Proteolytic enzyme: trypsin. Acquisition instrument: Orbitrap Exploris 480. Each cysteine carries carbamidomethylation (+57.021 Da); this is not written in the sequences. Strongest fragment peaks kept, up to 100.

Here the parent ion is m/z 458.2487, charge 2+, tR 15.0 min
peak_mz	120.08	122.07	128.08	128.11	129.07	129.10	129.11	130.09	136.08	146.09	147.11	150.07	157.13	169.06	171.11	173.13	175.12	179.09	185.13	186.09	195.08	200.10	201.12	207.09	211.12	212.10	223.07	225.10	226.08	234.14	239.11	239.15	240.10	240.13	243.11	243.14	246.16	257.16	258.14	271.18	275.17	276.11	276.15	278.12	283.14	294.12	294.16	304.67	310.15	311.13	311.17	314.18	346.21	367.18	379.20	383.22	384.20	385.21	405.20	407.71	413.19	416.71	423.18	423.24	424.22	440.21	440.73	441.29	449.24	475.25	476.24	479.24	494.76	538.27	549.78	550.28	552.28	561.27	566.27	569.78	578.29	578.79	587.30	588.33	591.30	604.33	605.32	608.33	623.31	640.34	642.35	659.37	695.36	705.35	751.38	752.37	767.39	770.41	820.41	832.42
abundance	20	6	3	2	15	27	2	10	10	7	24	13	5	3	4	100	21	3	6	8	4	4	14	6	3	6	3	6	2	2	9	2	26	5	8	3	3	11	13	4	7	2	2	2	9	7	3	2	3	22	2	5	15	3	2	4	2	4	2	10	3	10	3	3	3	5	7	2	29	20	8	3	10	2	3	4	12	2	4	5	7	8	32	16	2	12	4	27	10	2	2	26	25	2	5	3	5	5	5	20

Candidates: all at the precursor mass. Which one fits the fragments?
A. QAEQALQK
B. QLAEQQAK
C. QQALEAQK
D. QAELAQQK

C, peptide QQALEAQK. How many b and y ions does each candidate match? 3 for A, 2 for B, 6 for C and 3 for D.

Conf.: confident, 98%
Explained peaks: 129.10 is y1-18; 130.09 is y1-17; 147.11 is y1; 239.11 is b2-18; 240.10 is b2-17; 257.16 is y2-18; 258.14 is y2-17; 275.17 is y2; 310.15 is b3-18; 311.13 is b3-17; 346.21 is y3; 385.21 is y7-18(2+); 423.24 is b4-18; 424.22 is b4-17; 449.24 is parent-18(2+); 475.25 is y4; 552.28 is b5-18; 588.33 is y5; 623.31 is b6-18; 642.35 is y6-17; 659.37 is y6; 751.38 is b7-18; 770.41 is y7-17